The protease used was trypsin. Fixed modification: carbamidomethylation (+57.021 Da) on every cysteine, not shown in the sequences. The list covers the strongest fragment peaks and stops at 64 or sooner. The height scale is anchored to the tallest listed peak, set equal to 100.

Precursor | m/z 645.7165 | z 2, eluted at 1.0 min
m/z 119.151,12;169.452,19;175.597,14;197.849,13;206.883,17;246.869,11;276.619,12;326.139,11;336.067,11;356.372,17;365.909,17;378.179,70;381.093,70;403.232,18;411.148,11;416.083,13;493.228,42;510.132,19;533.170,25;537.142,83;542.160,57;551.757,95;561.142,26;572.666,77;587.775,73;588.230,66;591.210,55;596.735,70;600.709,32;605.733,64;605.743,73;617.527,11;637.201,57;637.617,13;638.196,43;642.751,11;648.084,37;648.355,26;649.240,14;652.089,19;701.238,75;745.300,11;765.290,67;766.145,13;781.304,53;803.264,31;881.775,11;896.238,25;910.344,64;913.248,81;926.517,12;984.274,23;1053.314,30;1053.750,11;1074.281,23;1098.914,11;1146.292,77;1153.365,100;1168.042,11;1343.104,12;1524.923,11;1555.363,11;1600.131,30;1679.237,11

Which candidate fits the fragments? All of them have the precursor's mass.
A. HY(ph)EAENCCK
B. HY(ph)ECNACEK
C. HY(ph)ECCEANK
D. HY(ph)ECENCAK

HY(ph)ECENCAK, option D. Matched b and y ions stand at 7 for A, 6 for B, 6 for C and 9 for D.

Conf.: secure, 99%
Labelled peaks: y3 = 378.179, b2 = 381.093, b3 = 510.132, b7^2 = 537.142, b8^2 = 572.666, precursor-H3PO4^2 = 596.735, precursor-NH3^2 = 637.201, y6 = 781.304, b6-NH3 = 896.238, y7 = 910.344, b6 = 913.248, y8 = 1153.365